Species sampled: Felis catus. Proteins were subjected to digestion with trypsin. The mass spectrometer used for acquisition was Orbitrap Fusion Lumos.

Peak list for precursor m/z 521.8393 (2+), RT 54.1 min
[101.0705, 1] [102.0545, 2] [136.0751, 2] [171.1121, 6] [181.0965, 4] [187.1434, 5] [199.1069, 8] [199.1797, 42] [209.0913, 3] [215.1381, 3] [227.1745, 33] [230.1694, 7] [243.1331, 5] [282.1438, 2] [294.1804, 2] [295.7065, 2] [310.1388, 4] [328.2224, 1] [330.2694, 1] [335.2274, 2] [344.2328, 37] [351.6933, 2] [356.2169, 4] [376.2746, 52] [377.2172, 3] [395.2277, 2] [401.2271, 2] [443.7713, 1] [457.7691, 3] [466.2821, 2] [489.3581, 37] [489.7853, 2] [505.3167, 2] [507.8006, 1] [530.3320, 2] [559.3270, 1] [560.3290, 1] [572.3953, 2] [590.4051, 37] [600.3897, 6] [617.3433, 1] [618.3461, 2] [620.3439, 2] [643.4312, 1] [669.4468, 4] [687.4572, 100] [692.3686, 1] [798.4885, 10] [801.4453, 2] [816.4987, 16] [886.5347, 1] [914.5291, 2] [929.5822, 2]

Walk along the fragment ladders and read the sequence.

Precursor m/z 521.8393, charge 2+, neutral mass 1041.664 Da.

The y ladder begins at 19.018 (water plus a proton) and is read from the C-terminus:
y1 376.2746: +357.2568 = K(+229.16)
y2 489.3581: +113.0835 = L/I
y3 590.4051: +101.0470 = T
y4 687.4572: +97.0521 = P
y5 816.4987: +129.0415 = E
y6 929.5822: +113.0835 = L/I
The last y ion falls 113.09 short of MH+, which corresponds to L/I

b-ion ladder, read starting at the N-terminus, from a single proton (1.007):
b2 227.1745: +226.1672 = maybe L/I + L/I
b3 356.2169: +129.0424 = E

The peptide that matches is ILEPTLK(+229.16), with a calculated mass of 1041.664 Da. The mass differences alone cannot distinguish L from I.

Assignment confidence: high, 99%
Marked peaks:
376.2746 y1
489.3581 y2
590.4051 y3
687.4572 y4
344.2328 y4++
816.4987 y5
929.5822 y6
227.1745 b2
356.2169 b3
572.3953 y3-H2O
669.4468 y4-H2O
335.2274 y4-H2O++
798.4885 y5-H2O
199.1797 a2
328.2224 a3
171.1121 internal PT-CO
181.0965 internal PT-H2O
187.1434 internal TL-CO
199.1069 internal PT
215.1381 internal TL
243.1331 internal LE
102.0545 imm. E
230.1694 whole tag